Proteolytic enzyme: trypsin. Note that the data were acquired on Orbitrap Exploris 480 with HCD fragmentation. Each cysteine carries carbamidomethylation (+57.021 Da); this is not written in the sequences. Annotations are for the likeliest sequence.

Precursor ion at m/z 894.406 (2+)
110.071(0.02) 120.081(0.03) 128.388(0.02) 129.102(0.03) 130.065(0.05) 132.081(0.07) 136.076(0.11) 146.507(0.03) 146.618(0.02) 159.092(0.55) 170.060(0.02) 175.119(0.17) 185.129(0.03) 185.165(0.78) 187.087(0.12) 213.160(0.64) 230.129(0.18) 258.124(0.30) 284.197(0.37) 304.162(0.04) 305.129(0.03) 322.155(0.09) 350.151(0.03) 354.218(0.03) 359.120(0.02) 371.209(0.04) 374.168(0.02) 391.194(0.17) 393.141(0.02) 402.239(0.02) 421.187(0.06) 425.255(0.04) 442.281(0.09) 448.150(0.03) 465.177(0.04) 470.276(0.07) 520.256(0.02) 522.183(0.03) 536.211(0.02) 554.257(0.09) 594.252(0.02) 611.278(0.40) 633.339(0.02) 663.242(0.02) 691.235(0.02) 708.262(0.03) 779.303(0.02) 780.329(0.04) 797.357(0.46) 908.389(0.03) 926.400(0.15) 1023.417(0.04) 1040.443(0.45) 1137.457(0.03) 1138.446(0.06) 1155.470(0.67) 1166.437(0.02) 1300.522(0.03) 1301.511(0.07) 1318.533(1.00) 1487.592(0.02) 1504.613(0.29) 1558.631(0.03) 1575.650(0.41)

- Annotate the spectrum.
  175.119 [y1 +R], 304.162 [y2 +E], 391.194 [y3 +S], 554.257 [y4 +Y], 611.278 [y5 +G], 797.357 [y6 +W], 926.400 [y7 +E], 1040.443 [y8 +N], 1155.470 [y9 +D], 1318.533 [y10 +Y], 1504.613 [y11 +W], 1575.650 [y12 +A], 213.160 [b2 +VI], 284.197 [b3 +A], 470.276 [b4 +W], 633.339 [b5 +Y], 374.168 [y3-NH3], 594.252 [y5-NH3], 780.329 [y6-NH3], 908.389 [y7-H2O], 1023.417 [y8-NH3], 1137.457 [y9-H2O], 1138.446 [y9-NH3], 1300.522 [y10-H2O], 1301.511 [y10-NH3], 1487.592 [y11-NH3], 1558.631 [y12-NH3], 185.165 [a2], 442.281 [a4], 185.129 [internal IA], 230.129 [internal AW-CO], 258.124 [internal AW], 322.155 [internal WY-CO], 350.151 [internal WY], 359.120 [internal DNE], 371.209 [internal IAW], 393.141 [internal YDN], 421.187 [internal AWY], 465.177 [internal WYD], 522.183 [internal YDNE], 536.211 [internal AWYD], 136.076 [Imm-Y], 159.092 [Imm-W]

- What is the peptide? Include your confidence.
  - VIAWYDNEWGYSER: confident, 99%

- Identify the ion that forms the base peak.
  Ion: y10. m/z: 1318.533. Corresponds to the last 10 residues (YDNEWGYSER), charge 1+.